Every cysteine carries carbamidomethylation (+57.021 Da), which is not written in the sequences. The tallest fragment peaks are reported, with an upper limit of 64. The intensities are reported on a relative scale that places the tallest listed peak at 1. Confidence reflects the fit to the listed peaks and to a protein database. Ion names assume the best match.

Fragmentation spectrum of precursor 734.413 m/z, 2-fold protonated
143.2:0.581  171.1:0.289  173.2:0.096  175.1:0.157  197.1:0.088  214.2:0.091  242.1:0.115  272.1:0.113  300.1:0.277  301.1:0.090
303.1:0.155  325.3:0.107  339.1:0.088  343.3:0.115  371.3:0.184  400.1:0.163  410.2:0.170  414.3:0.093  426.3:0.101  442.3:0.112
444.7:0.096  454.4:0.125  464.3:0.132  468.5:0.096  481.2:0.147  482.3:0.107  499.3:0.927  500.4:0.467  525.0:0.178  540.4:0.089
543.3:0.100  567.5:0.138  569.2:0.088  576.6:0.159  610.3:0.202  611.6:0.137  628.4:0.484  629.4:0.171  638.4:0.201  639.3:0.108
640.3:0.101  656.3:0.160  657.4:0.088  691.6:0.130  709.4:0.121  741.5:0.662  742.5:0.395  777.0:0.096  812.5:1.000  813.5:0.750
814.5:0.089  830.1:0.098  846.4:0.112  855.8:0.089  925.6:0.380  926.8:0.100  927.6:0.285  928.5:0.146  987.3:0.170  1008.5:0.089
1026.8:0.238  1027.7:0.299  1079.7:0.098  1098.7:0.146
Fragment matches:
175.1  y1 +R
303.1  y2 +Q
499.3  y4 +PV
628.4  y5 +E
741.5  y6 +L
812.5  y7 +A
925.6  y8 +L
1026.8  y9 +T
171.1  b2 +AV
300.1  b3 +E
371.3  b4 +A
442.3  b5 +A
543.3  b6 +T
481.2  y4-H2O
610.3  y5-H2O
638.4  b7-H2O
709.4  b8-H2O
143.2  a2
414.3  a5
629.4  y5+i
639.3  b7-H2O+i
742.5  y6+i
926.8  y8+i
Candidates, best first:
1. AVEAATLALEPVQR, 0.99
Molecular formula: C64H110N18O21 | Theoretical neutral mass: 1466.8093 Da | Matched intensity: 54% | Backbone bonds with an ion: 11 of 13 | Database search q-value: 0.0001 | Order not fixed by the main ion series: A1-V2, P11-V12

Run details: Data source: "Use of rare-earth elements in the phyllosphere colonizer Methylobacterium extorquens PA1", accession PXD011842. The sample was sourced from Methylorubrum extorquens PA1. Sample details: strain: PA1; material: bacterial cells. The digestion used trypsin. Acquisition: HCD on Orbitrap Fusion. Low-resolution MS/MS; allow 0.5 m/z on fragment masses.